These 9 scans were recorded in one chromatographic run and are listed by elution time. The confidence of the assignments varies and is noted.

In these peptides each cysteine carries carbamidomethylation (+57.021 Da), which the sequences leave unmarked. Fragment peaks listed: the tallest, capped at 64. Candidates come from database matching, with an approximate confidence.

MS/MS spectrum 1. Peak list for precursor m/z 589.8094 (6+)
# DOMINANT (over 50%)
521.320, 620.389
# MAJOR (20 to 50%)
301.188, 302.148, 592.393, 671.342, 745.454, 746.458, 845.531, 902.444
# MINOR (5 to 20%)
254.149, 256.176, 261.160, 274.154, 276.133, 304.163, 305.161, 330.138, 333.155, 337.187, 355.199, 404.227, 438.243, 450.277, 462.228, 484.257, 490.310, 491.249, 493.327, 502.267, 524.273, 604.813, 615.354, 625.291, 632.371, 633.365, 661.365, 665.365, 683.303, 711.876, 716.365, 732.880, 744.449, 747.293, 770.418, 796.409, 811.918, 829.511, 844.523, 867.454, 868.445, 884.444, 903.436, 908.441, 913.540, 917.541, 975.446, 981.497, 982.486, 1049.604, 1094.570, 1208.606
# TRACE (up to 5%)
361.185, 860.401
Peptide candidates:
#1 RVPPAVPGVTFLSGGQSEEEATINLNAMNLHPGK as its M+3 isotope	90%
Elemental formula: C154H248N44O49S
Labelled peaks: 521.32 = b5, 620.39 = b6, 301.19 = y3, 592.39 = a6, 981.50 = y9, 502.27 = internal-PGVTF, 796.41 = y7, 867.45 = y8, 604.81 = y11++, 355.20 = internal-PGVT, 1208.61 = y11, 665.37 = y6, 256.18 = b2, 438.24 = y4, 261.16 = b5++, 491.25 = y9++, 661.37 = y12++, 254.15 = internal-VPG, 711.88 = y13++, 330.14 = internal-SGGQ, 1094.57 = y10, 450.28 = b4, 811.92 = y15++

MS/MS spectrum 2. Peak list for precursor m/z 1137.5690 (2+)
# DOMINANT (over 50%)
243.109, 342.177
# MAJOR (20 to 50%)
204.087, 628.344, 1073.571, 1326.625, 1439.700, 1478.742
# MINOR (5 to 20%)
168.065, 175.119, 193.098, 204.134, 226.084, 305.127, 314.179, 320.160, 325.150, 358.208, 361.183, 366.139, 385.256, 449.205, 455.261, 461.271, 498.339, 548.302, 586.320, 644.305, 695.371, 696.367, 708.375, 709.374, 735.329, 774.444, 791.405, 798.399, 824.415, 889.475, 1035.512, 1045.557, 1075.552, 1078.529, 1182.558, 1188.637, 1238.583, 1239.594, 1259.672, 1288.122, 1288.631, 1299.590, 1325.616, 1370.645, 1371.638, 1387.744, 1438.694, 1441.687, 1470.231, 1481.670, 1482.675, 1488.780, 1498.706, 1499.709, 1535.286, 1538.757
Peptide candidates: none found

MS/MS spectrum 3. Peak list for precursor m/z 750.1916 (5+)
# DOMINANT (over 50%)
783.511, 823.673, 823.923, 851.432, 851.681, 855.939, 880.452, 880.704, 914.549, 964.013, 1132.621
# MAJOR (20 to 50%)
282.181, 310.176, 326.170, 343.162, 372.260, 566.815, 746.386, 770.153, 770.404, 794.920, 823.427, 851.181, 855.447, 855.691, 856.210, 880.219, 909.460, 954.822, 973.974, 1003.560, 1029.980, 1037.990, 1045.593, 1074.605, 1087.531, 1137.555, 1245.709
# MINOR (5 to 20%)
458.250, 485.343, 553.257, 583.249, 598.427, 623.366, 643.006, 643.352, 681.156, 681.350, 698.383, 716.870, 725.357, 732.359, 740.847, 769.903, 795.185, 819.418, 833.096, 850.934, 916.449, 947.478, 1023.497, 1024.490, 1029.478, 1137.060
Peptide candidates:
#1 EVVQDVTLHDLDAANAKPQGGQDVLSMMGQLLKPK as its M+1 isotope	85%
Elemental formula: C161H269N45O53S2
Labelled peaks: 964.01 = y18++, 783.51 = y7, 1132.62 = y10, 914.55 = y8, 372.26 = y3, 746.39 = prec-H2O^5, 310.18 = b3-H2O, 343.16 = internal-VQD, 1245.71 = y11, 1045.59 = y9, 566.82 = y10++, 954.82 = y27+++, 583.25 = internal-PQGGQD, 553.26 = b5-H2O, 485.34 = y4, 598.43 = y5, 623.37 = y11++, 833.10 = y24+++, 643.01 = y18+++

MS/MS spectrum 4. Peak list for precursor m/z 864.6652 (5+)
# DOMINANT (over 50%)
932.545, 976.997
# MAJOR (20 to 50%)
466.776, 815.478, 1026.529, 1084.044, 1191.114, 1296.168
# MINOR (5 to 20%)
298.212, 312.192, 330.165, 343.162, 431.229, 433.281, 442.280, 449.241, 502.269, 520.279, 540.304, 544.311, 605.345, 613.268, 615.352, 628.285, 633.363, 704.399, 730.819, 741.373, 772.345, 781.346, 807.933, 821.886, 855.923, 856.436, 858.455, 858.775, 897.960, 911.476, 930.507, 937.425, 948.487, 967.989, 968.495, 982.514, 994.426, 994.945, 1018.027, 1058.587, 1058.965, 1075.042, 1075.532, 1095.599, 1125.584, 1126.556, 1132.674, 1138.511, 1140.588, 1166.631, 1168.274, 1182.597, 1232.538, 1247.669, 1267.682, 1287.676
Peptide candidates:
#1 LALYTALAGIKPNQCLPITIDVGTNNEEHLKDPIYPGIR as its M+1 isotope	90%
Elemental formula: C194H313N51O58S
Labelled peaks: 977.00 = y17++, 1084.04 = y19++, 815.48 = y7, 1296.17 = y23++, 1191.11 = y21++, 1026.53 = y18++, 298.21 = b3, 1140.59 = y20++, 540.30 = internal-PITID, 633.36 = b6, 1247.67 = y22++, 442.28 = y4, 312.19 = internal-PIT, 948.49 = y16++, 930.51 = y8, 1287.68 = y23-NH3++, 1075.53 = y19-NH3++, 1182.60 = y21-NH3++, 330.17 = internal-TID, 968.50 = y17-NH3++, 605.35 = y5, 897.96 = y15++, 449.24 = internal-ALYT, 615.35 = b6-H2O, 1018.03 = y18-NH3++, 807.93 = b15++, 431.23 = internal-IYPG, 1075.04 = y19-H2O++, 544.31 = b5-H2O, 967.99 = y17-H2O++, 1058.59 = y9

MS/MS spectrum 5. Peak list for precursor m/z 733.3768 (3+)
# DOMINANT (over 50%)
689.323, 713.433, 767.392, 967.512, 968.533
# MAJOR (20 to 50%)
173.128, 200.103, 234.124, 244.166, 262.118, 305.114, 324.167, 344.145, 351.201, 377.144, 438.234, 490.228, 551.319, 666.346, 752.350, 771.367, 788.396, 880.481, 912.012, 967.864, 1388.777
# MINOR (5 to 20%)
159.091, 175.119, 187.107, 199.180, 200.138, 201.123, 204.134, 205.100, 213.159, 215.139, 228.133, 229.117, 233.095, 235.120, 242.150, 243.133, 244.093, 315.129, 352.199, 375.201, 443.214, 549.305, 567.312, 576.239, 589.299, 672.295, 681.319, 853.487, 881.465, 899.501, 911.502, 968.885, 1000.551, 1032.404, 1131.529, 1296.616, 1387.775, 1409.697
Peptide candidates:
#1 AQDFNIVLDDVSITDLSFGK as its M+1 isotope	99%
Elemental formula: C98H153N23O34
Labelled peaks: 967.51 = y9, 767.39 = y7, 689.32 = b6, 438.23 = y4, 344.15 = internal-LDD, 788.40 = b7, 666.35 = y6, 173.13 = internal-SI-CO, 234.12 = internal-FN-CO, 880.48 = y8, 262.12 = internal-FN, 351.20 = y3, 771.37 = b7-NH3, 200.10 = b2, 551.32 = y5, 490.23 = internal-DFNI, 377.14 = internal-DFN, 672.30 = b6-NH3, 204.13 = y2, 375.20 = internal-FNI, 201.12 = internal-SI, 1131.53 = b10, 315.13 = b3, 229.12 = internal-LD, 576.24 = b5, 443.21 = internal-VLDD, 187.11 = y2-NH3, 228.13 = internal-NI, 1296.62 = y12, 1409.70 = y13, 244.09 = internal-QD, 215.14 = internal-IT, 200.14 = internal-NI-CO, 213.16 = internal-IV

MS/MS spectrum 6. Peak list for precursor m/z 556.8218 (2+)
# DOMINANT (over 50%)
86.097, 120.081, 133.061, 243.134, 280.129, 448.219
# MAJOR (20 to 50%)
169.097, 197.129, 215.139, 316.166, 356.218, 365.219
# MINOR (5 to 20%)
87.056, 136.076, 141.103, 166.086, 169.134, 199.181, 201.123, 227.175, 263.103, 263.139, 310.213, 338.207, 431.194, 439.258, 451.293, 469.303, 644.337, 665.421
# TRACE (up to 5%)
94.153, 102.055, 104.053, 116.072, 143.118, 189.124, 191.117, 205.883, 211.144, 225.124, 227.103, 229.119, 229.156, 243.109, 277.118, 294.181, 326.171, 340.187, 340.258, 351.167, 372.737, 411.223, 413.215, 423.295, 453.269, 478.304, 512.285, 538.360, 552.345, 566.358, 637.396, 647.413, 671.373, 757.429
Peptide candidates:
#1 EIILPVPAFN	99%
Elemental formula: C54H85N11O14 | Cleavage: one end was not made by the enzyme
Labelled peaks: 120.08 = immonium F, 133.06 = y1, 86.10 = immonium L/I, 448.22 = y4, 280.13 = y2, 243.13 = b2, 356.22 = b3, 169.10 = internal-PA, 215.14 = a2, 365.22 = internal-PVPA, 316.17 = internal-PAF, 197.13 = internal-PV, 338.21 = b3-H2O, 263.10 = y2-NH3, 431.19 = y4-NH3, 169.13 = internal-PV-CO, 310.21 = internal-LPV, 469.30 = b4, 87.06 = immonium N, 141.10 = internal-PA-CO, 665.42 = b6, 227.18 = internal-II, 644.34 = y6, 199.18 = internal-II-CO, 451.29 = b4-H2O, 102.06 = a1, 512.29 = internal-PVPAF, 566.36 = b5, 423.30 = internal-ILPV, 211.14 = internal-LP, 225.12 = b2-H2O, 294.18 = internal-PVP, 647.41 = b6-H2O, 351.17 = y3, 340.26 = internal-IIL, 538.36 = a5, 757.43 = y7

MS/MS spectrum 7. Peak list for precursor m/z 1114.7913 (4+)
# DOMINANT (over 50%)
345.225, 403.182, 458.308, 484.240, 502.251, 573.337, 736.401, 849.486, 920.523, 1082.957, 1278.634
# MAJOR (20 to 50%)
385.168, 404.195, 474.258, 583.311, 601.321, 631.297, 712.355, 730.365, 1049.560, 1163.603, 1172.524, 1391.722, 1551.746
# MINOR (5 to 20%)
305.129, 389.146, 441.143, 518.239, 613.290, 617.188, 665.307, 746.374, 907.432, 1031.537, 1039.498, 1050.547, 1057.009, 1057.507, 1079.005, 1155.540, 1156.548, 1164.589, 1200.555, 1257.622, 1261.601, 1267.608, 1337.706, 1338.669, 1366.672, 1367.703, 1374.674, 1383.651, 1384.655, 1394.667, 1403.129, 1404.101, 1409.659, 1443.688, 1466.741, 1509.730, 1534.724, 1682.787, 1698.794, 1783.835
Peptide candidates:
#1 VSDTVVEPYNATLSVHQLIENTDETFCIDNEALYDIGIR as its M+2 isotope	80%
Labelled peaks: 1278.63 = y11, 736.40 = y6, 920.52 = y8, 345.23 = y3, 502.25 = b5, 573.34 = y5, 403.18 = b4, 458.31 = y4, 849.49 = y7, 484.24 = b5-H2O, 385.17 = b4-H2O, 1163.60 = y10, 730.37 = b7, 1391.72 = y12, 1551.75 = y13, 631.30 = y11-NH3++, 601.32 = b6, 1049.56 = y9, 474.26 = a5, 712.36 = b7-H2O, 583.31 = b6-H2O, 1261.60 = y11-NH3, 1698.79 = y14, 389.15 = internal-CID, 1374.67 = y12-NH3, 1443.69 = b26-NH3++, 1534.72 = y13-NH3

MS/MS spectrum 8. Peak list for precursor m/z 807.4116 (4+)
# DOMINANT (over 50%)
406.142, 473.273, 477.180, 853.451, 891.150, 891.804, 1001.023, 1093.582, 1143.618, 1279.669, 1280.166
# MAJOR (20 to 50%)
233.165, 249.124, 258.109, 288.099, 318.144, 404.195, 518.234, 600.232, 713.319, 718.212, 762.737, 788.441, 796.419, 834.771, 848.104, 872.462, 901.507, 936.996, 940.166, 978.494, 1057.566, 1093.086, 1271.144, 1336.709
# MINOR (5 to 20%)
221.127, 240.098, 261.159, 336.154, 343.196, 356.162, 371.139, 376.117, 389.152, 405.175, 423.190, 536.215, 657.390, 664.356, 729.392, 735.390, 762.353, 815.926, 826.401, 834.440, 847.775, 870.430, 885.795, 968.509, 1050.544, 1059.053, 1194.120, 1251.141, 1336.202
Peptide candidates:
#1 MSSTFIGNTTAIQELFKRISEQFAAMFR as its M+2 isotope	90%
Elemental formula: C144H226N38O42S2
Labelled peaks: 853.45 = y22+++, 1280.17 = y22++ 13C, 1001.02 = y16++, 1093.58 = y18++ 13C, 891.15 = y23+++, 1143.62 = y19++, 1279.67 = y22++, 1336.71 = y23++ 13C, 1057.57 = y17++, 1093.09 = y18++, 318.14 = internal-STF-H2O, 834.77 = y21+++ 13C, 937.00 = y15++, 872.46 = y14++, 1271.14 = y22-NH3++, 762.74 = y19+++, 940.17 = y24+++, 796.42 = y20+++, 288.10 = b3-H2O, 1194.12 = y20++, 1251.14 = y21++, 389.15 = b4-H2O, 1336.20 = y23++, 336.15 = internal-STF, 834.44 = y21+++, 405.18 = internal-EQF, 815.93 = y13++, 536.22 = b5-H2O, 870.43 = y7, 423.19 = internal-SSTF

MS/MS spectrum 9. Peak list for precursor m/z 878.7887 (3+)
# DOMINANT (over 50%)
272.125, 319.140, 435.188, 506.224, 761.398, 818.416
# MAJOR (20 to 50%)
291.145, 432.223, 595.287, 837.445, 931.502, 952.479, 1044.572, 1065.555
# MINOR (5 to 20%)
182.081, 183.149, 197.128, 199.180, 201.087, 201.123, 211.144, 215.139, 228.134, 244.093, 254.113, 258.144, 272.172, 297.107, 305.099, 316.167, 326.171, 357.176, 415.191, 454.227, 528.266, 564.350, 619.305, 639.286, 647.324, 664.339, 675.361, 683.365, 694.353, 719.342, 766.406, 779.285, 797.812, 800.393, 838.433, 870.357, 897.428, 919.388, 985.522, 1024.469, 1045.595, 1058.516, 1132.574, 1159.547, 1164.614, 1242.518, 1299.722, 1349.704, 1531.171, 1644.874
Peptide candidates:
#1 (+27.99)-ATAYALQDQPVVNAVIDGTDILYR	90%
Elemental formula: C117H184N30O39
Labelled peaks: 272.13 = b3, 506.22 = b5, 435.19 = b4, 1065.56 = y9, 952.48 = y8, 837.45 = y7, 201.09 = b2, 254.11 = b3-H2O, 357.18 = internal-LQD, 1164.61 = y10, 1349.70 = y12, 619.31 = b6, 675.36 = y12++, 564.35 = y4

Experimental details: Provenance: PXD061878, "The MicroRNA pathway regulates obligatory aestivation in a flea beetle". Origin (species): Psylliodes chrysocephalus. Whole bodies of four females pooled, urea/thiourea extraction, chloroform/methanol precipitation, trypsin digestion in RapiGest, C18 StageTip cleanup; nano-LC reversed phase on Q Exactive HF, data-dependent top-10 HCD, label-free quantification in MaxQuant. Conditions of this sample: material: whole body, adult females (pool of 4). Digestion was done with trypsin. Peptides were fragmented with HCD.